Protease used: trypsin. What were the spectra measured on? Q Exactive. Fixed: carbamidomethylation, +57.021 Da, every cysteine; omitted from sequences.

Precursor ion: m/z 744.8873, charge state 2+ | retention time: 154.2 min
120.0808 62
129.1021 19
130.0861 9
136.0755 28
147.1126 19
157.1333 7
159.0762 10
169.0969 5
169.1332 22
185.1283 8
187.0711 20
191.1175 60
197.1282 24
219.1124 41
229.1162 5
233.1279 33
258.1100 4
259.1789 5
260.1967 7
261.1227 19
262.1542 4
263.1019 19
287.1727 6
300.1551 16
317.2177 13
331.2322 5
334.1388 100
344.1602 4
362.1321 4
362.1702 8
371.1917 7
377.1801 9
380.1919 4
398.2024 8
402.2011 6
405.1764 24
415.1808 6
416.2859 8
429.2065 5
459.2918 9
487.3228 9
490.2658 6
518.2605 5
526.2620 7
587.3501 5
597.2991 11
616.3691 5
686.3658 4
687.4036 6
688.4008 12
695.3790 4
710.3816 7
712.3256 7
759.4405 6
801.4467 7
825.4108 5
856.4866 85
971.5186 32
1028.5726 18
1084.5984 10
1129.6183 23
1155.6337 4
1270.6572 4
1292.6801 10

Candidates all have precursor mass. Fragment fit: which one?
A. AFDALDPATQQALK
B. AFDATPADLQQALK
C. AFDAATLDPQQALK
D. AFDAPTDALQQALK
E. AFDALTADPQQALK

The peptide is AFDALDPATQQALK (A). Series b and y, matched ions: 16 for A, 11 for B, 11 for C, 11 for D and 13 for E.

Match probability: 0.99
Labelled peaks:
| m/z | ion |
|---|---|
| 147.1126 | y1 |
| 260.1967 | y2 |
| 331.2322 | y3 |
| 459.2918 | y4 |
| 587.3501 | y5 |
| 688.4008 | y6 |
| 759.4405 | y7 |
| 856.4866 | y8 |
| 971.5186 | y9 |
| 1084.5984 | y10 |
| 1155.6337 | y11 |
| 1270.6572 | y12 |
| 219.1124 | b2 |
| 334.1388 | b3 |
| 405.1764 | b4 |
| 518.2605 | b5 |
| 129.1021 | y1-H2O |
| 130.0861 | y1-NH3 |
| 712.3256 | b7-H2O |
| 191.1175 | a2 |
| 377.1801 | a4 |
| 490.2658 | a5 |
| 157.1333 | internal-AL-CO |
| 159.0762 | internal-DA-CO |
| 169.0969 | internal-PA |
| 185.1283 | internal-AL |
| 187.0711 | internal-DA |
| 229.1162 | internal-LD |
| 263.1019 | internal-FD |
| 300.1551 | internal-DAL |
| 398.2024 | internal-PATQ |
| 415.1808 | internal-DALD |
| 429.2065 | internal-ATQQ |
| 526.2620 | internal-PATQQ |
| 597.2991 | internal-PATQQA |
| 120.0808 | imm F |
Further peaks fit a co-eluting peptide: VPYTGGLNAEAVGLK [z=2] - b2 197.1282, y3 317.2177, y4 416.2859, y5 487.3228, y6 616.3691, y7 687.4036, y8 801.4467, y11 1028.5726, y12 1129.6183, y13 1292.6801